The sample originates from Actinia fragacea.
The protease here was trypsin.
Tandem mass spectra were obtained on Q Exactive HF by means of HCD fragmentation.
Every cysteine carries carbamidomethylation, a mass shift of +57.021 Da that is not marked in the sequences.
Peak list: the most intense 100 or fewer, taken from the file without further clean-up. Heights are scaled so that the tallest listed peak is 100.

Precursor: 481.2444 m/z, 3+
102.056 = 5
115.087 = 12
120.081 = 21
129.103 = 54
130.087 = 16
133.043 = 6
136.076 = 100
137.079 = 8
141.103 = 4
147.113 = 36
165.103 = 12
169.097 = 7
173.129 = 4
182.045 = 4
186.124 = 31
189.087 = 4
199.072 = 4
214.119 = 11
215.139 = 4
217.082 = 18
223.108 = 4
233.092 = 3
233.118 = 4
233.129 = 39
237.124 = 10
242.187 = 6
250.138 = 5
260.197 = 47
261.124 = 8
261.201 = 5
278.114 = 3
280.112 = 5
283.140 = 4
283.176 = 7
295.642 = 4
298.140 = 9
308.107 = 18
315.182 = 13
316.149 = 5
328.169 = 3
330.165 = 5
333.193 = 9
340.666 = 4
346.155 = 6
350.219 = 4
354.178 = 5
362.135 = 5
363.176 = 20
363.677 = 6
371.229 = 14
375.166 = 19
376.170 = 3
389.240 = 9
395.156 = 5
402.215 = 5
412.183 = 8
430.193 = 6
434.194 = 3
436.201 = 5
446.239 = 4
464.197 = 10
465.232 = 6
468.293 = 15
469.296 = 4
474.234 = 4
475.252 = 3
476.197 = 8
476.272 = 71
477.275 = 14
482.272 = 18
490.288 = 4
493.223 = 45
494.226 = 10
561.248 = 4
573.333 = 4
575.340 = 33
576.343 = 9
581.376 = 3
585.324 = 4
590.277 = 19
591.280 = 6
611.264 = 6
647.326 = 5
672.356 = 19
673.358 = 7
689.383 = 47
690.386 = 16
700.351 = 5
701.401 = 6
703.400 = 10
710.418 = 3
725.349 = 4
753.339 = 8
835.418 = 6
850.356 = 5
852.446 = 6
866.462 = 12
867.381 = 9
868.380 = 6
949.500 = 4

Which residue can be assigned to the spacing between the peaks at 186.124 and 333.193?
With a residue mass of 147.068, phenylalanine (F) matches the gap of 147.069.

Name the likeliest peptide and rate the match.
GKFCPYNVSELK (very strong)

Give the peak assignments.
102.056 E immonium | 120.081 F immonium | 129.103 y(1)-H2O | 130.087 y(1)-NH3 | 133.043 C(cam) immonium | 136.076 Y immonium | 137.079 Y immonium isotope | 147.113 y(1) | 169.097 b(2)-NH3 | 186.124 b(2) | 189.087 int SE-CO | 199.072 int SE-H2O | 214.119 int NV | 217.082 int SE | 233.129 int PY-CO | 242.187 y(2)-H2O | 260.197 y(2) | 261.124 int PY | 261.201 y(2) isotope | 278.114 int YN | 280.112 int FC-CO | 295.642 b(5)(2+) | 298.140 int VSE-H2O | 308.107 int FC | 315.182 b(3)-H2O | 316.149 int VSE | 330.165 int SEL | 333.193 b(3) | 371.229 y(3)-H2O | 375.166 int PYN | 376.170 int PYN isotope | 389.240 y(3) | 430.193 int NVSE | 434.194 b(7)(2+) | 436.201 int KFC | 474.234 int PYNV | 475.252 y(8)(2+) | 476.197 b(4)-NH3 | 476.272 y(4) | 477.275 y(4) isotope | 493.223 b(4) | 494.226 b(4) isotope | 575.340 y(5) | 576.343 y(5) isotope | 590.277 b(5) | 591.280 b(5) isotope | 672.356 y(6)-NH3 | 673.358 y(6)-NH3 isotope | 689.383 y(6) | 690.386 y(6) isotope | 725.349 a(6) | 753.339 b(6) | 835.418 y(7)-NH3 | 850.356 b(7)-NH3 | 852.446 y(7) | 867.381 b(7) | 868.380 b(7) isotope | 949.500 y(8)

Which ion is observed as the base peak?
The annotation at m/z 136.076 is Y immonium, which stands for the immonium ion of tyrosine.

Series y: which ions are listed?
y1, y2, y3, y4, y5, y6, y7 and y8.